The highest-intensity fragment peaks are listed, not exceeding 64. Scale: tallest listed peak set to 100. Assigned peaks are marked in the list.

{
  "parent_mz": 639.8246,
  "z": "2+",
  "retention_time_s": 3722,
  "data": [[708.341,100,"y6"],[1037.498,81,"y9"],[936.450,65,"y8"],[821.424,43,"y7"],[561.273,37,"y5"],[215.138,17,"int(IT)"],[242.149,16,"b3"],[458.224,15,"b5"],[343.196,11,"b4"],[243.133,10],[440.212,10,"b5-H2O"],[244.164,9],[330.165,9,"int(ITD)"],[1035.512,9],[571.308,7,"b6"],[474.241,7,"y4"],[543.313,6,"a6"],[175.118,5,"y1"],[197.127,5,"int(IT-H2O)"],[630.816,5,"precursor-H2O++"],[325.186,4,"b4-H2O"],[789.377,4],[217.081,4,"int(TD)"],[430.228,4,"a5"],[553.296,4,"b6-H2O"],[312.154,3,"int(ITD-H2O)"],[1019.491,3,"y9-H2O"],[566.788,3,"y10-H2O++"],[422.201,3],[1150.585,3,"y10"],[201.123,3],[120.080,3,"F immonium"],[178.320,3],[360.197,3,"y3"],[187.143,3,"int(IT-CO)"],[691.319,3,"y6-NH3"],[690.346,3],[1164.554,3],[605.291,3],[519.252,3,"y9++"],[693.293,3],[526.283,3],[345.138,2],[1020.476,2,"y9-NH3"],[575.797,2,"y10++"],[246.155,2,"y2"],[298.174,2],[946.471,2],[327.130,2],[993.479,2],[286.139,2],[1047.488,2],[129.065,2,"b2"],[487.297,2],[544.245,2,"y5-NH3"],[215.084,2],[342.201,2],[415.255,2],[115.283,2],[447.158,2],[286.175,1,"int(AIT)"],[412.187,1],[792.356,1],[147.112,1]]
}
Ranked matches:
#1 GAITDIFSNNAR, 0.99
PTMs: none
Formula: C54H87N17O19
Calculated mass: 1277.6364 Da
Intensity explained: 86%
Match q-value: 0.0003
Observed mass: 1277.635 Da

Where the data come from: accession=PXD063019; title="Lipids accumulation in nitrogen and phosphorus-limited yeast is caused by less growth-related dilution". Species in the dataset: Yarrowia lipolytica and Rhodotorula toruloides. Experimental condition: strain: IFO0880; material: cells; method: label-free data-dependent acquisition, Orbitrap Fusion Lumos. enzyme=trypsin. Method used for fragmentation: HCD.